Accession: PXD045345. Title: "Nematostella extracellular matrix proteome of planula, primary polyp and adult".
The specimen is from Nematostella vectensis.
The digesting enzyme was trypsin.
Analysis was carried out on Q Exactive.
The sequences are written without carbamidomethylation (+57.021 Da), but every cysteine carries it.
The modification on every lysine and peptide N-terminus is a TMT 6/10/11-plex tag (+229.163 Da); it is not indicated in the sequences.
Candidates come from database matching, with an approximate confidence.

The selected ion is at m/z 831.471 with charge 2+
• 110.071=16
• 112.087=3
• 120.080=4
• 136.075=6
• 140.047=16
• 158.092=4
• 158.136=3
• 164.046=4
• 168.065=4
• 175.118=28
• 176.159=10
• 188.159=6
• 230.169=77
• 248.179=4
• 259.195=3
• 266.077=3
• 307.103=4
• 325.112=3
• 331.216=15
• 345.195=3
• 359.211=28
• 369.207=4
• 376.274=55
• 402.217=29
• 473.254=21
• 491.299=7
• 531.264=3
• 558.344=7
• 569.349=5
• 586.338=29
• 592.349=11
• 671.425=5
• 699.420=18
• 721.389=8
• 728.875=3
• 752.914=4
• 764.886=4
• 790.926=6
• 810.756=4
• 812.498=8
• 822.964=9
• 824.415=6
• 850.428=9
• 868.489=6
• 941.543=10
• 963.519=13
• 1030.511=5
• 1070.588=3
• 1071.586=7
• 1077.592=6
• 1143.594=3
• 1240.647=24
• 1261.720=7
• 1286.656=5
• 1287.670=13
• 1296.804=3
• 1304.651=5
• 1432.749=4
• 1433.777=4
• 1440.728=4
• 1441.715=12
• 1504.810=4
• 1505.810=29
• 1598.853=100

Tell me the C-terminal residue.
Lysine, written K.

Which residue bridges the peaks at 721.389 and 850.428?
Here the gap is 129.039, a match for glutamate (E) with its residue mass of 129.043.

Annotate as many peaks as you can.
y1	376.274
y2	491.299
y3	592.349
y4	721.389
y5	850.428
y6	963.519
b2	402.217
b3	473.254
b4	586.338
b5	699.420
b6	812.498
b7	941.543
b8	1070.588
b10	1286.656
a1	259.195
a4	558.344
a5	671.425
p-NH3(2+)	822.964
cleaved tag	230.169

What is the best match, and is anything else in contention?
GDALILEETDK (0.99)

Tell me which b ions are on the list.
b2, b3, b4, b5, b6, b7, b8 and b10.

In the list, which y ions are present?
y1, y2, y3, y4, y5 and y6.

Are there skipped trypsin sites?
No, none.